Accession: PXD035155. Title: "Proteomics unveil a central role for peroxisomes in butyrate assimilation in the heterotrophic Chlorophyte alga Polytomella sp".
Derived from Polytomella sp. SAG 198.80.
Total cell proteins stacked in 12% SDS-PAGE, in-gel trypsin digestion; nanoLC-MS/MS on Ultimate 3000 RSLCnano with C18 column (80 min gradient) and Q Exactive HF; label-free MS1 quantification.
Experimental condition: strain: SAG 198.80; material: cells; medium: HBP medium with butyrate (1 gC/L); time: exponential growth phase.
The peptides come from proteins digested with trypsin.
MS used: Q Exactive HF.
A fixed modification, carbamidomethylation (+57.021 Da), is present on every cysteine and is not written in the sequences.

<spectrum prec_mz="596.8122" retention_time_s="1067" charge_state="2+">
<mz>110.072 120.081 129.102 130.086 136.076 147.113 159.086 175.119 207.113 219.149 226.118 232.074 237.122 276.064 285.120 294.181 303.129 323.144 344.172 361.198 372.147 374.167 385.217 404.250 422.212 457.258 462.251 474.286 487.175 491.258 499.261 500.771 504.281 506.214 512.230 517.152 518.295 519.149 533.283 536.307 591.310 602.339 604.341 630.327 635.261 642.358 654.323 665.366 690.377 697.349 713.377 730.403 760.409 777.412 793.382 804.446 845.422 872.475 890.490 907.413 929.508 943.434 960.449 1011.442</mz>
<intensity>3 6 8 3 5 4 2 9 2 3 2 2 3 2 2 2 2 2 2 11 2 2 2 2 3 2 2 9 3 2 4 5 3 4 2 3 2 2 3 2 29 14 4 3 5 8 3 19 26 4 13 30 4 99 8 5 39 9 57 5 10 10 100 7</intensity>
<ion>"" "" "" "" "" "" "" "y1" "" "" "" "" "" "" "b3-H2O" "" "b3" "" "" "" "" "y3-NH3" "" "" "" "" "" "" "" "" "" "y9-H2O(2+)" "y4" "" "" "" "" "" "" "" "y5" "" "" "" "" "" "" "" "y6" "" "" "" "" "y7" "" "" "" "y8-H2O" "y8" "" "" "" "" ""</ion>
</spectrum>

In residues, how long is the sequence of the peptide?
A total of 11 residues.

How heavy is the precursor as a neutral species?
1191.610 Da, i.e. (m/z − 1.00728) × 2.

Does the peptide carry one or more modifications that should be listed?
Nope.

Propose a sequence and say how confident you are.
SSQLSVSLSER, near certain, 99%

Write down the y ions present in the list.
y1, y4, y5, y6, y7 and y8.